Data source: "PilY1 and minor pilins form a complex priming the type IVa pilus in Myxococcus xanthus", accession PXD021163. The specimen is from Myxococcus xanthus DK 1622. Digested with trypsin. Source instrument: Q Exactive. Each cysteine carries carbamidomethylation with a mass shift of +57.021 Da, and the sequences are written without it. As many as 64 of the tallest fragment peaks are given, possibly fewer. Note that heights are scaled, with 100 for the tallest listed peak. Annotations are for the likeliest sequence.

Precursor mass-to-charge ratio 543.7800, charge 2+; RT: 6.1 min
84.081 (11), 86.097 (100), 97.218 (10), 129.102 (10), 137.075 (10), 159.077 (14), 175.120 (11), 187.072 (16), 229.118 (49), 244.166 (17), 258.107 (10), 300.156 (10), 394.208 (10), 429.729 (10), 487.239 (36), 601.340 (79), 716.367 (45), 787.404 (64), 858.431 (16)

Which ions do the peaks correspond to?
84.081 imm(K-NH3)
86.097 imm(L/I)
129.102 y1-H2O
159.077 int. N[Deamidated]A-CO
187.072 int. N[Deamidated]A
229.118 b2
244.166 y2
258.107 int. N[Deamidated]AA
300.156 b3
394.208 y8^2
429.729 y9^2
487.239 y10^2
601.340 y6
716.367 y7
787.404 y8
858.431 y9

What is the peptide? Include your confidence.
{"LN[Deamidated]AADGGSRPK": "99%"}

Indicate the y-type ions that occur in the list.
y2, y6, y7, y8, y9 and y10.

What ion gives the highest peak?
The ion at m/z 86.097 is imm(L/I), corresponding to the immonium ion of leucine or isoleucine.

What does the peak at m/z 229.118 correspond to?
Peak at m/z 229.118, assigned b2: the first 2 residues (LN), charge 1+.

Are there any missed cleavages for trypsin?
None.